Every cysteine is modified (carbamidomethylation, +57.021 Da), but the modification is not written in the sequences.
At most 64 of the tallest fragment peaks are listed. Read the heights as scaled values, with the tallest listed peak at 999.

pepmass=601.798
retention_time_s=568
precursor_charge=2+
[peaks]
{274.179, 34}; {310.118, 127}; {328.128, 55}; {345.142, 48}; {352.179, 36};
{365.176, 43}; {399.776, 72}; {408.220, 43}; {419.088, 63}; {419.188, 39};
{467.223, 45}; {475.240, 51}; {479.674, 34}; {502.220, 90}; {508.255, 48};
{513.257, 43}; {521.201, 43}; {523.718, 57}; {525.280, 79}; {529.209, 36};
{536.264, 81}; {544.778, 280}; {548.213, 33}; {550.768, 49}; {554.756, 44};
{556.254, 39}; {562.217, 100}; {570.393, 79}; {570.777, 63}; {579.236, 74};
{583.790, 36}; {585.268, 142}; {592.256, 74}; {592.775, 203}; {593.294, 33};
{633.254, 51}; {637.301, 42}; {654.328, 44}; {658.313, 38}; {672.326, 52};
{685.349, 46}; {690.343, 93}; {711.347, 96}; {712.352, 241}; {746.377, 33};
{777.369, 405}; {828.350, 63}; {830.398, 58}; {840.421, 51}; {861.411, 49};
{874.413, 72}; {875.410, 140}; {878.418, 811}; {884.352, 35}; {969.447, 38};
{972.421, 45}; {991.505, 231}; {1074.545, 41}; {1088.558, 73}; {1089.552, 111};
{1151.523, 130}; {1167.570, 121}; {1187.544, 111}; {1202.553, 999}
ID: NPLTSNTAQEK (confidence 99%)
PTMs: none
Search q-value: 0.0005
From protein: 2-methoxy-6-polyprenyl-1,4-benzoquinol methylase, mitochondrial (COQ5, A0A9W4U8J2)
Protein positions: 133-143
Taxon: Periconia digitata
Neutral mass: 1201.581 Da
Labelled peaks:
690.343 → y6
777.369 → y7
878.418 → y8
991.505 → y9
1088.558 → y10
544.778 → y10 2+
513.257 → b5
672.326 → y6-H2O
861.411 → y8-NH3
536.264 → y10-NH3 2+
408.220 → b4-H2O
593.294 → prec-NH3 2+

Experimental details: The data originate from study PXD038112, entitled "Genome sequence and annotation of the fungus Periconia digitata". Sample source (organism): Periconia digitata. Proteomic data were generated to support genome annotation of the fungus Periconia digitata, grown in several liquid media. Mycelium proteins were extracted sequentially with different buffers and analysed by LC-MS/MS. The sample: strain: Y3 (CNCM I-4278); material: mycelium. Protein digestion was performed with trypsin. The peptides were measured on timsTOF Pro.